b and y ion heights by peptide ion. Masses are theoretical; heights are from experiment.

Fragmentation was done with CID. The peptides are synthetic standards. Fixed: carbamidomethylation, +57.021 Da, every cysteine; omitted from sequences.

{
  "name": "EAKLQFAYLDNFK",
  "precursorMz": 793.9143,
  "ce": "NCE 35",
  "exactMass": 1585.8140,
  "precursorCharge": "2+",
  "mz_array": [408.224,442.266,523.251,570.325,636.335,693.874,717.393,720.862,729.393,799.398,870.436,951.493,1017.504,1064.578,1145.563,1179.604,1258.647],
  "intensity_array": [29,21,29,21,36,86,14,7,71,36,64,7,100,14,79,29,64],
  "assignment": ["y(3)+","b(4)+","y(4)+","b(5)+","y(5)+","y(11)++","b(6)+","b(12)++","y(12)++","y(6)+","y(7)+","b(8)+","y(8)+","b(9)+","y(9)+","b(10)+","y(10)+"]
}

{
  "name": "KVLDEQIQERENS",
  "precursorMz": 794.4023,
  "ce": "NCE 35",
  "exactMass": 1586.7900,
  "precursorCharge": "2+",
  "mz_array": [341.255,438.215,456.282,505.237,585.324,620.338,634.279,680.821,684.859,713.383,730.355,741.881,762.338,826.467,875.422,954.525,1003.480,1083.568,1132.523,1239.669,1247.550,1360.634,1368.712,1459.702],
  "intensity_array": [8,6,42,35,12,11,31,3,48,12,5,71,76,24,42,16,41,21,100,6,41,54,1,21],
  "assignment": ["b(3)+","y(7)++","b(4)+","y(4)+","b(5)+","b(10)++","y(5)+","y(11)++","b(11)++","b(6)+","y(12)++","b(12)++","y(6)+","b(7)+","y(7)+","b(8)+","y(8)+","b(9)+","y(9)+","b(10)+","y(10)+","y(11)+","b(11)+","y(12)+"]
}

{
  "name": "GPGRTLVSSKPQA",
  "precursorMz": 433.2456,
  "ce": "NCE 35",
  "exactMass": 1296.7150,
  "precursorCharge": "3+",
  "mz_array": [155.081,184.606,291.672,309.166,315.166,341.206,358.701,368.204,384.722,415.243,443.261,469.252,492.285,530.293,540.812,543.817,572.328,582.336,604.841,617.325,681.404,716.394],
  "intensity_array": [1,2,19,24,5,80,16,16,11,14,5,5,3,27,3,1,23,22,13,100,18,13],
  "assignment": ["b(2)+","b(4)++","b(6)++","y(6)++","y(3)+","b(7)++","y(7)++","b(4)+","b(8)++","y(8)++","y(4)+","b(5)+","b(10)++","y(5)+","b(11)++","y(10)++","y(11)++","b(6)+","b(12)++","y(6)+","b(7)+","y(7)+"]
}

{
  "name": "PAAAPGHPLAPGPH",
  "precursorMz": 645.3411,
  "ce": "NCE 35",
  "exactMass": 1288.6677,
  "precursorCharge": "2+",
  "mz_array": [240.134,253.130,301.656,310.151,311.171,407.204,408.224,465.246,478.241,490.769,519.280,525.778,561.296,567.806,591.325,596.815,602.305,688.378,699.357,812.441,825.437,882.458,883.478,979.511,980.531,1037.553,1050.548,1121.585,1192.622],
  "intensity_array": [17,5,1,3,24,48,11,4,12,23,2,17,27,5,4,18,43,54,2,11,6,9,63,100,42,4,5,3,2],
  "assignment": ["b(3)+","y(2)+","b(7)++","y(3)+","b(4)+","y(4)+","b(5)+","b(6)+","y(5)+","b(11)++","b(12)++","y(11)++","y(12)++","b(13)++","y(6)+","y(13)++","b(7)+","y(7)+","b(8)+","b(9)+","y(8)+","y(9)+","b(10)+","y(10)+","b(11)+","b(12)+","y(11)+","y(12)+","y(13)+"]
}

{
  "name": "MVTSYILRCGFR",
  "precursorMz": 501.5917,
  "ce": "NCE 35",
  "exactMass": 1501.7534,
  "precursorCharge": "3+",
  "mz_array": [231.116,419.196,542.790,586.306,636.830,686.364],
  "intensity_array": [6,2,3,6,100,15],
  "assignment": ["b(2)+","b(4)+","y(8)++","y(9)++","y(10)++","y(11)++"]
}

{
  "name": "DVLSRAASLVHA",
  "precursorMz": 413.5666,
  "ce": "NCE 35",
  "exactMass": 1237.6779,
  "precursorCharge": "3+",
  "mz_array": [215.103,326.182,328.187,357.201,456.257,512.799,526.298],
  "intensity_array": [18,2,3,5,22,100,6],
  "assignment": ["b(2)+","y(3)+","b(3)+","b(7)++","y(9)++","y(10)++","y(5)+"]
}

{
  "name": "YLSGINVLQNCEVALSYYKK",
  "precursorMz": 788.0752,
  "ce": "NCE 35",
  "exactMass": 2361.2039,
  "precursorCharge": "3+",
  "mz_array": [277.155,364.187,421.208,486.282,534.292,687.840,688.366,747.404,751.869,808.411,857.945,872.488,914.967,971.556,1000.019,1043.536,1100.599],
  "intensity_array": [4,2,1,2,3,2,3,2,5,15,5,1,32,5,14,100,3],
  "assignment": ["b(2)+","b(3)+","b(4)+","y(8)++","b(5)+","y(11)++","y(5)+","b(7)+","y(12)++","y(13)++","y(14)++","y(7)+","y(15)++","y(8)+","y(17)++","y(18)++","y(9)+"]
}

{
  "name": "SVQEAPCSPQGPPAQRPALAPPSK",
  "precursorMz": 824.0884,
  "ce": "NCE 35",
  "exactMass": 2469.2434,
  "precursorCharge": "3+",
  "mz_array": [428.250,444.209,515.246,665.385,693.896,806.452,849.968,929.983,978.510,1014.028,1022.007,1078.549,1142.579],
  "intensity_array": [1,2,6,3,3,9,3,2,100,17,3,12,4],
  "assignment": ["y(4)+","b(4)+","b(5)+","y(13)++","y(14)++","y(16)++","y(17)++","y(18)++","y(19)++","y(20)++","b(20)++","y(21)++","y(22)++"]
}